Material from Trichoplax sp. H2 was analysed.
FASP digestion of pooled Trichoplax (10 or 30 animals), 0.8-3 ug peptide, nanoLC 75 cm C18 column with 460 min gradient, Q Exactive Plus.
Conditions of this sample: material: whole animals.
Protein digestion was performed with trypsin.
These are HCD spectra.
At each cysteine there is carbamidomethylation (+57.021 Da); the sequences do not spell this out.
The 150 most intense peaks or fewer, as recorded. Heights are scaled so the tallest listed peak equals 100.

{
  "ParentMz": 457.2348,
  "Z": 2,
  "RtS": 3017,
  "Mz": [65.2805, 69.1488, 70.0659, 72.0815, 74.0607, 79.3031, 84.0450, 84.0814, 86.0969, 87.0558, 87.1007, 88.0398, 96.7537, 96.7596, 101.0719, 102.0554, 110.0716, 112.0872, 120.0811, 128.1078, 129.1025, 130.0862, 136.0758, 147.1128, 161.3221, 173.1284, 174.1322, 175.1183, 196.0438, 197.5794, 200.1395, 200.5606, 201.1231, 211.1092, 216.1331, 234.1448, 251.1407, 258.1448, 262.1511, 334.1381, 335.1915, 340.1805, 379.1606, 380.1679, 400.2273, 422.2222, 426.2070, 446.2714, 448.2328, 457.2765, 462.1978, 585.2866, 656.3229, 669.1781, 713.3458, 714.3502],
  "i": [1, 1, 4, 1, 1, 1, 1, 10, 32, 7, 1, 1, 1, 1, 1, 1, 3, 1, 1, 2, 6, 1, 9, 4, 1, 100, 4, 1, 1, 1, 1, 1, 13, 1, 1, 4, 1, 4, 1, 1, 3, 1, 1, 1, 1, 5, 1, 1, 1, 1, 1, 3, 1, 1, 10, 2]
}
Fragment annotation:
- 147.1128: y_1 +K
- 234.1448: y_2 +S
- 335.1915: y_3 +T
- 422.2222: y_4 +S
- 585.2866: y_5 +Y
- 656.3229: y_6 +A
- 713.3458: y_7 +G
- 201.1231: b_2 +SL
- 258.1448: b_3 +G
- 129.1025: y_1-H2O
- 130.0862: y_1-NH3
- 216.1331: y_2-H2O
- 173.1284: a_2
- 448.2328: parent-H2O^2
- 379.1606: GAYS internal
- 74.0607: imm T
- 84.0814: imm K-NH3
- 86.0969: imm L/I
- 136.0758: imm Y
- 87.1007: imm L/I iso1
- 174.1322: a_2 iso1
- 714.3502: y_7 iso1
Peptide: SLGAYSTSK
Match confidence: 0.99
Mods: none
Formula: C39H64N10O15
Calculated monoisotopic mass: 912.4553 Da
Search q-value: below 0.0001
From protein: Dehydrogenase/reductase SDR family member 4 (TRIADDRAFT_37528, B3RV42)
Protein positions: 155-163
Residues the ladder does not order: S1-L2